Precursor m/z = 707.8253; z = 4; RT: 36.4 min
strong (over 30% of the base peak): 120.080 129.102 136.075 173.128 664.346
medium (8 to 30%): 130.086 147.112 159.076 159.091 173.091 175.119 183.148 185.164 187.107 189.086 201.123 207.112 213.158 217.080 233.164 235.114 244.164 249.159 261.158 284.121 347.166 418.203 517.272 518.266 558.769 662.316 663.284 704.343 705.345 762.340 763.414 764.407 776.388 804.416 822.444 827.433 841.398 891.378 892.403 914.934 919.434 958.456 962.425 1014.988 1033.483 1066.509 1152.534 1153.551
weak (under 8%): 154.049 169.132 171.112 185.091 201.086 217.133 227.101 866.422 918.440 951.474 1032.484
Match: REDFDVEAADSAGNC[Carbamidomethyl]LDSLVFVAGDR [0.90]
Formula: C118H182N34O45S
Theoretical neutral mass: 2827.2719 Da
Precursor mass error: +0.1 ppm
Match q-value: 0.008
Protein's organism: Homo sapiens
Neutral mass: 2827.272 Da
Fragment ions:
175.119  y1
347.166  y3
418.203  y4
517.272  y5
664.346  y6
763.414  y7
663.284  b5
762.340  b6
891.378  b7
962.425  b8
120.080  immonium F

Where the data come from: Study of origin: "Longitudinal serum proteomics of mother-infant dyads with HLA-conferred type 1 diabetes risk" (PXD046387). Material from Homo sapiens was analysed. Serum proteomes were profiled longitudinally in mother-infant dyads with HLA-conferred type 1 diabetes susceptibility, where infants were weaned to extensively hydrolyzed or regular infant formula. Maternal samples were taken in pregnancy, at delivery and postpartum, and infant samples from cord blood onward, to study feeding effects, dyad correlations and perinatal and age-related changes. Enzyme used for proteolysis: trypsin. The instrument in this experiment was Q Exactive HF; ions were fragmented by HCD.